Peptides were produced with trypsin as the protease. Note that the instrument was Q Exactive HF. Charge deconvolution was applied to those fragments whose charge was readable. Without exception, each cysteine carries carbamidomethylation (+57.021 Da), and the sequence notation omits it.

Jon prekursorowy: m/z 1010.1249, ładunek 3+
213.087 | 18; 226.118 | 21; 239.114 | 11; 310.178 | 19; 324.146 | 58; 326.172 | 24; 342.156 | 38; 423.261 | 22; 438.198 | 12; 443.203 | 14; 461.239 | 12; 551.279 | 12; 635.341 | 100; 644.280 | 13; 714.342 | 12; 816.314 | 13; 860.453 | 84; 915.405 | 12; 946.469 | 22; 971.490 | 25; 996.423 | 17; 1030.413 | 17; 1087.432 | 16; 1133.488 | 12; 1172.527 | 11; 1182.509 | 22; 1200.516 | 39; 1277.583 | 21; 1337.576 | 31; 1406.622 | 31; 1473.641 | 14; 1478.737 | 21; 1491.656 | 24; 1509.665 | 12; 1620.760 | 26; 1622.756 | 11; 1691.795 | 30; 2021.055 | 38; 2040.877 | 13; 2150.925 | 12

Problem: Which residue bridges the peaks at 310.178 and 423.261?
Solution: Peak-to-peak difference 113.083; matches leucine or isoleucine (L/I), residue mass 113.084.

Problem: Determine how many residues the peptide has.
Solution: Its length is 26 residues.

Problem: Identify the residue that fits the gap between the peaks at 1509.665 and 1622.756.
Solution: Observed difference: 113.091. Matching residue: leucine or isoleucine (L/I). Residue mass: 113.084.

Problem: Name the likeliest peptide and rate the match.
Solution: GFHTEEDVDGLHATIECEQPQPDLYK 99%

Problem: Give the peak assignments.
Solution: {"internal PD": 213.087, "internal QP": 226.118, "internal HT": 239.114, "y2": 310.178, "b3-18": 324.146, "internal PDL": 326.172, "b3": 342.156, "y3": 423.261, "internal PQPD": 438.198, "b4": 443.203, "y5": 635.341, "internal PQPDLY": 714.342, "b7": 816.314, "y7": 860.453, "b9": 1030.413, "b10": 1087.432, "b20^2": 1133.488, "a11": 1172.527, "b11-18": 1182.509, "b11": 1200.516, "y10": 1277.583, "b12": 1337.576, "y11": 1406.622, "b14-18": 1491.656, "b14": 1509.665, "y13": 1620.760, "b15": 1622.756, "y14": 1691.795, "b18": 2040.877, "b19-18": 2150.925}

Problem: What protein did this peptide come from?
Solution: Guanine nucleotide exchange factor DBS (H671_1g1757, A0A061IQ20), residues 200 to 225 (other genes whose proteins hold it: 1).

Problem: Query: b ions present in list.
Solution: b3, b4, b7, b9, b10, b11, b12, b14, b15, b18 and b20.